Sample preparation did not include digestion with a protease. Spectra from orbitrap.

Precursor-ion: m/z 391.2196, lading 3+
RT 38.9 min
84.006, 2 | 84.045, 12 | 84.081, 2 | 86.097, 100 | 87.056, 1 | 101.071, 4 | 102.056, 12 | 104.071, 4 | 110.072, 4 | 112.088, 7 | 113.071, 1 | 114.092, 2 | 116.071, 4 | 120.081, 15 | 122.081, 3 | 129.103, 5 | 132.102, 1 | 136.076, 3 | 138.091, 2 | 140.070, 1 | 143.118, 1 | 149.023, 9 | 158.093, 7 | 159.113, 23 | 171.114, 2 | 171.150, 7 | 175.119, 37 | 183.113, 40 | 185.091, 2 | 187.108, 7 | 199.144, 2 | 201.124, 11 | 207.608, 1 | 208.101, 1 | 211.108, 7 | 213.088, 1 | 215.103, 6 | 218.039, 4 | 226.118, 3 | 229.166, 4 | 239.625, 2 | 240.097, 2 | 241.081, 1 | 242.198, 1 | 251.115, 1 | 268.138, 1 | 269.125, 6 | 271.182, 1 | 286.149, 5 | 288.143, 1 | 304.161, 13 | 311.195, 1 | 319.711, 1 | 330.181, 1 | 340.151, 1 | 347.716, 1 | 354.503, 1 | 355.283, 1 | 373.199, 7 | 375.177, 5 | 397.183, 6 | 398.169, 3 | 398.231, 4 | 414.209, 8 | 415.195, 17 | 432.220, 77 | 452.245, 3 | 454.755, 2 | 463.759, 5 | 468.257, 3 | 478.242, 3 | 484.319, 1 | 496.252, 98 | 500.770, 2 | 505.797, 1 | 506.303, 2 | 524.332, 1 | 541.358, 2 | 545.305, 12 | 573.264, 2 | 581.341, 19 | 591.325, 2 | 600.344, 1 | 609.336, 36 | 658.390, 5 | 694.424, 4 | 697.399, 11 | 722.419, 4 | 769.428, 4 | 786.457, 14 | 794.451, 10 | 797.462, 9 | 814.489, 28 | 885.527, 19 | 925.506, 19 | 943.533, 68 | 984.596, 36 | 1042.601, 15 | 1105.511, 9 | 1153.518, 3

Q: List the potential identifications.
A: EVERLIQER
Probability: 0.99
Lower-ranked matches: nothing close

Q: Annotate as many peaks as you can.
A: Imm-E-H2O at 84.045, Imm-L/I at 86.097, Imm-Q at 101.071, a1 at 102.056, Imm-R-NH3 at 112.088, y1-NH3 at 158.093, y1 at 175.119, a2 at 201.124, y3-H2O^2+ at 207.608, y3-NH3^2+ at 208.101, b2-H2O at 211.108, y2-H2O at 286.149, y2 at 304.161, b3-H2O at 340.151, y3-H2O at 414.209, y3-NH3 at 415.195, y3 at 432.220, y7-NH3^2+ at 463.759, b4-H2O at 496.252, y4 at 545.305, b5-H2O at 609.336, y5 at 658.390, b6-H2O at 722.419, y6-NH3 at 797.462, y6 at 814.489, y7 at 943.533, y8 at 1042.601

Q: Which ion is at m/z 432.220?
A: The peak at m/z 432.220 belongs to y3, i.e. the last 3 residues (QER), charge 1+.

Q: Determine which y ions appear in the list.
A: y1, y2, y3, y4, y5, y6, y7 and y8.

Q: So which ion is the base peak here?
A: m/z 86.097 represents Imm-L/I, namely the immonium ion of leucine or isoleucine.

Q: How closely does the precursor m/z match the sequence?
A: Error +1.1 ppm vs. calculated m/z 391.2192.